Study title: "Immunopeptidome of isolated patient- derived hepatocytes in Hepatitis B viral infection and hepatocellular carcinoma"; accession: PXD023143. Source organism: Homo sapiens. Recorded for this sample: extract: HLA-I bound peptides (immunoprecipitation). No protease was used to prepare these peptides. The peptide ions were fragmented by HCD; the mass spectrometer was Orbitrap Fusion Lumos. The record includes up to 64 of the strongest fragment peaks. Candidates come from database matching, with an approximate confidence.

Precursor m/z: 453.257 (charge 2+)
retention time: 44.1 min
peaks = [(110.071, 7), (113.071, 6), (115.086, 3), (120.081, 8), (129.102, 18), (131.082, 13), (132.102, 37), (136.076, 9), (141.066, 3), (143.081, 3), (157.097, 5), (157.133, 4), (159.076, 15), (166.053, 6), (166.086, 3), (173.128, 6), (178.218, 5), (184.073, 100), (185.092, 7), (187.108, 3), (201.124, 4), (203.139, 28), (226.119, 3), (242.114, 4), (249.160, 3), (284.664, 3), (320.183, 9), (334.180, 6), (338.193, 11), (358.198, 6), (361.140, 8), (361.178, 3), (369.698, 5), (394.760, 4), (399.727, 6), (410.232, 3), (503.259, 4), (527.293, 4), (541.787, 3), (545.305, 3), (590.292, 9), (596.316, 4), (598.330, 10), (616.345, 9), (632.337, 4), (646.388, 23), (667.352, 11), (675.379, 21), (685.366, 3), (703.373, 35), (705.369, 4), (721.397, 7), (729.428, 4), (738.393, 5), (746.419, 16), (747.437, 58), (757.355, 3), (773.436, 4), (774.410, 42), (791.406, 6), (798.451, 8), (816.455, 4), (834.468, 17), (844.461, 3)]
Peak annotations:
m/z 132.102: y1 +L
m/z 203.139: y2 +A
m/z 646.388: y6
m/z 747.437: y7 +T
m/z 834.468: y8 +S
m/z 159.076: b2 +AS
m/z 503.259: b5 +TSR
m/z 590.292: b6 +S
m/z 703.373: b7 +L
m/z 774.410: b8 +A
m/z 729.428: y7-H2O
m/z 816.455: y8-H2O
m/z 141.066: b2-H2O
m/z 242.114: b3-H2O
m/z 685.366: b7-H2O
m/z 131.082: a2
m/z 675.379: a7
m/z 746.419: a8
m/z 173.128: internal SL-CO
m/z 201.124: internal SL
Possible sequences:
1) ASTSRSLAL: 0.95
Modified residues: none
Theoretical neutral mass: 904.4978 Da
Backbone bonds with an ion: 7 of 8
Protein match: Synaptosomal-associated protein 29 (SNAP29, O95721)
Protein's organism: Homo sapiens
Precursor neutral mass: 904.499 Da